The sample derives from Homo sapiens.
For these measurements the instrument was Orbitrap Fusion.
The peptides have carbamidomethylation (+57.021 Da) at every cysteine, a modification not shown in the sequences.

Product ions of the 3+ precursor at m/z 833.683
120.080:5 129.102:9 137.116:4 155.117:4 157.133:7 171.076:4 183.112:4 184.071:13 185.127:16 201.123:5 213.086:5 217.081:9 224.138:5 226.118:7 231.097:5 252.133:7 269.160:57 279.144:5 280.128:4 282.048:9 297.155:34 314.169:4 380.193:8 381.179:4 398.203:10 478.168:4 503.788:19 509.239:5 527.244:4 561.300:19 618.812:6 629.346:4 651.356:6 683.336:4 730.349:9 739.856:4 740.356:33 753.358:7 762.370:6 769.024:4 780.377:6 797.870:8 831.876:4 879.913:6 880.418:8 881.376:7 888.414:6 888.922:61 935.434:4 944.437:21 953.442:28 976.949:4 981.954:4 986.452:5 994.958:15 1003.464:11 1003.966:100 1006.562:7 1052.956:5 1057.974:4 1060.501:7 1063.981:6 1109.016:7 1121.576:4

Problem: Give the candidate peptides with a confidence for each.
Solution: NS(ph)ITEIS(ph)DNEDDLLEYHR(+10)R(+10) - 99%

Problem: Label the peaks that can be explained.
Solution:
b2-H3PO4 184.07
y1 185.13
internal TE-H2O 213.09
internal TE 231.10
b2 282.05
b3-H3PO4 297.16
b4-H3PO4 398.20
b4-H2O 478.17
y7++ 503.79
b5-H3PO4 527.24
y8++ 561.30
y9++ 618.81
y4 651.36
y10++ 683.34
y11++ 740.36
y12++ 797.87
y13++ 881.38
y14-H3PO4++ 888.92
y15-H3PO4++ 953.44
y16-H3PO4++ 1003.97
y7 1006.56
y16++ 1052.96
y17-H3PO4++ 1060.50

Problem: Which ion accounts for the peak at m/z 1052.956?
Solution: Identity of m/z 1052.956: y16++ - the last 16 residues (TEISDNEDDLLEYHRR), charge 2+.

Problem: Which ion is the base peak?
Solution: The ion y16-H3PO4++ accounts for m/z 1003.966: the last 16 residues (TEISDNEDDLLEYHRR), charge 2+ after loss of phosphoric acid.